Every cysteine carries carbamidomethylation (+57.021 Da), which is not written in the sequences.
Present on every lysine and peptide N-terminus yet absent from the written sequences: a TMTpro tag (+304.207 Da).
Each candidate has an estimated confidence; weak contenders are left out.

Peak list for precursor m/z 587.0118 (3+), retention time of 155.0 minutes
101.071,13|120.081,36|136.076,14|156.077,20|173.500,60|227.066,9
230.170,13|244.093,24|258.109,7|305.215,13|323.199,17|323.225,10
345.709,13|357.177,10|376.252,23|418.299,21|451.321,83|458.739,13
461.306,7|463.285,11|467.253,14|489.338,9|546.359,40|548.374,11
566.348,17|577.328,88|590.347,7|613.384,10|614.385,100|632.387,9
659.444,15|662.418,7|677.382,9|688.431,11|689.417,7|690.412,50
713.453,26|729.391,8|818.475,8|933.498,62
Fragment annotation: y1 +K 451.321, y2 +Y 614.385, y3 +V 713.453, b1 +A 376.252, b2 +S 463.285, b3 +N 577.328, b4 +L 690.412, b5 +Q 818.475, b6 +D 933.498, a4 662.418, int. QD 244.093, int. LQD 357.177, Imm-Q 101.071, Imm-Y 136.076, cleaved tag 305.215
Shortlist:
  ASNLQDLVYK, very high, 99%
Formula: C67[13C]14H133N15[15N]4O23; Source protein: Structural maintenance of chromosomes protein 2 (Smc2, Q8CG48); Taxon: Mus musculus; Order not fixed by the main ion series: none

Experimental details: Organism: Mus musculus. The proteins underwent trypsin digestion. Data were collected with HCD fragmentation on Orbitrap Fusion.